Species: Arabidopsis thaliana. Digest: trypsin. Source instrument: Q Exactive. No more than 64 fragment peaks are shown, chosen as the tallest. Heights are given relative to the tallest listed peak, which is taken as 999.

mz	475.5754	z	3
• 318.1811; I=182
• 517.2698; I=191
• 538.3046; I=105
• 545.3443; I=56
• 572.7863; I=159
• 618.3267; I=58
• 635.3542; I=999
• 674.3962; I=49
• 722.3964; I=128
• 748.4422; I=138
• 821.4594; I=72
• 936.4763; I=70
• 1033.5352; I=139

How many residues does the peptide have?
11 residues long.

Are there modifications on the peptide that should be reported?
No, none.

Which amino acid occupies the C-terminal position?
R (arginine).

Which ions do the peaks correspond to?
m/z 545.3443: y4
m/z 674.3962: y5 +E
m/z 821.4594: y6 +F
m/z 936.4763: y7 +D
m/z 1033.5352: y8 +P
m/z 517.2698: y8++
m/z 572.7863: y9-H2O++

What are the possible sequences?
VYEPDFEKLER
Confidence: 99%
Runners-up: none

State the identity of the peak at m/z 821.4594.
Identity of m/z 821.4594: y6 - the last 6 residues (FEKLER), charge 1+.

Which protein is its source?
Chlorophyll a-b binding protein, chloroplastic (AN1_LOCUS1714, A0A654EA44), residues 213 to 223; the same sequence is also encoded elsewhere (other genes: 3).

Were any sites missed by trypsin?
Uncut after K8; total 1.